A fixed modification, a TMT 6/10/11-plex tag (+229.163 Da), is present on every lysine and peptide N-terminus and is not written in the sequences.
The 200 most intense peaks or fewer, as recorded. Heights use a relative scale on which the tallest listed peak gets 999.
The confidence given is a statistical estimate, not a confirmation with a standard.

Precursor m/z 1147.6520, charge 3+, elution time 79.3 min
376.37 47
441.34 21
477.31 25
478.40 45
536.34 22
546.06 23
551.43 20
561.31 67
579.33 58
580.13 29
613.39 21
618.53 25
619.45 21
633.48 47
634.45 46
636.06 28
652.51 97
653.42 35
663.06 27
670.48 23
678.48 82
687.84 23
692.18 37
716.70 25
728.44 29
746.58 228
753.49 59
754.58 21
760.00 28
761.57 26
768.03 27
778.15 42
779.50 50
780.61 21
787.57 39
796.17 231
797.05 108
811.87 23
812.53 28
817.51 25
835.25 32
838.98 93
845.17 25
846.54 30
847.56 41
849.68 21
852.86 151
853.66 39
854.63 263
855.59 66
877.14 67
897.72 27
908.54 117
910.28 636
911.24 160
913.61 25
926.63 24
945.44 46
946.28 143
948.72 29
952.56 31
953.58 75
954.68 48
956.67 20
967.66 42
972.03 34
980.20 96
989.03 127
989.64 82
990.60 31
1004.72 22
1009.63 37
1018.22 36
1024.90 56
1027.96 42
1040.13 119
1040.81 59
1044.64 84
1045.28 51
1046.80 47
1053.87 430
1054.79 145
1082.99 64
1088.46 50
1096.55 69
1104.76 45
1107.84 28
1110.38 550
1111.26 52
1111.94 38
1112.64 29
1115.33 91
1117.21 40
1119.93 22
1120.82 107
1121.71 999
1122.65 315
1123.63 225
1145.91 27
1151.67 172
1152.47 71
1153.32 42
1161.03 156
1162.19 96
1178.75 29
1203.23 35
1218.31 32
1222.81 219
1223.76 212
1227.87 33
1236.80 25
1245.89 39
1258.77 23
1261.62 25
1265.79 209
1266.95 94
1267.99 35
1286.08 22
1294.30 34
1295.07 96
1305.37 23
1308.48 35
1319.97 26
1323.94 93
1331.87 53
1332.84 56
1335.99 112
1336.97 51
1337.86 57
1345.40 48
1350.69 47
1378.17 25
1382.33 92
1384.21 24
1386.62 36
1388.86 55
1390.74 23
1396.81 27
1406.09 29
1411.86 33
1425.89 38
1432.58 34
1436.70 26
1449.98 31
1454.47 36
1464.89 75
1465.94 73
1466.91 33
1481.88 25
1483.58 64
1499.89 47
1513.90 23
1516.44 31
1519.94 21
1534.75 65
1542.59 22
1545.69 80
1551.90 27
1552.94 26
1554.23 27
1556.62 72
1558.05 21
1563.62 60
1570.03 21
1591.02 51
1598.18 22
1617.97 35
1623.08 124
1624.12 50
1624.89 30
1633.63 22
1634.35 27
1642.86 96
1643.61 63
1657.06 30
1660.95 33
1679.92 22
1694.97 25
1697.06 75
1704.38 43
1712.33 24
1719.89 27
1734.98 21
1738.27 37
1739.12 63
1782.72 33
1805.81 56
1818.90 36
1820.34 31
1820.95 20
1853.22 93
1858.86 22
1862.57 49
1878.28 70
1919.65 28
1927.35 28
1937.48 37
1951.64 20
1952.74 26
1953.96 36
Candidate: TFTVTEKPEVIDASELTPAVTTYKL (high)
Molecular formula: C149[13C]12H261N30[15N]3O48
Precursor error: +0.9 ppm
Share of listed intensity explained: 50%
Bond coverage: 20 of 24
Peptide ends: one end was not made by the enzyme
Order not shown by the fragments: T1-F2, P18-A19, Y23-L25
Peak annotations: 478.40 b2; 551.43 a3; 579.33 b3; 580.13 b3 M+1; 652.51 y3; 653.42 y3 M+1; 678.48 b4; 746.58 b9 2+; 753.49 y4; 754.58 y4 M+1; 779.50 b5; 780.61 b5 M+1; 796.17 b10 2+; 852.86 b11 2+; 854.63 y5; 855.59 y5 M+1; 908.54 b6; 910.28 b12 2+; 953.58 y6; 954.68 y6 M+1; 980.20 b14-H2O 2+; 989.03 b14 2+ or y23 3+; 1040.13 y17 2+; 1044.64 b15-H2O 2+; 1053.87 b15 2+; 1110.38 b16 2+; 1121.71 y8; 1122.65 y8 M+1; 1151.67 b17-H2O 2+; 1161.03 b17 2+; 1222.81 y9; 1223.76 y9 M+1; 1265.79 b7; 1266.95 b7 M+1; 1335.99 y10 or b21-H2O 2+; 1382.33 y21 2+; 1464.89 y11; 1465.94 y11 M+1; 1551.90 y12; 1552.94 y12 M+1; 1591.02 b10; 1623.08 y13; 1624.12 y13 M+1

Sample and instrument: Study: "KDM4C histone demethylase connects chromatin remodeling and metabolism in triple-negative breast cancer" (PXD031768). Derived from Homo sapiens. Experimental condition: extract: KDM4C chromatin immunoprecipitation (RIME). Protease for the digest: trypsin. Spectra were acquired by CID fragmentation; the instrument was LTQ Orbitrap Velos. Fragments were measured at unit resolution, so match them within 0.5 m/z.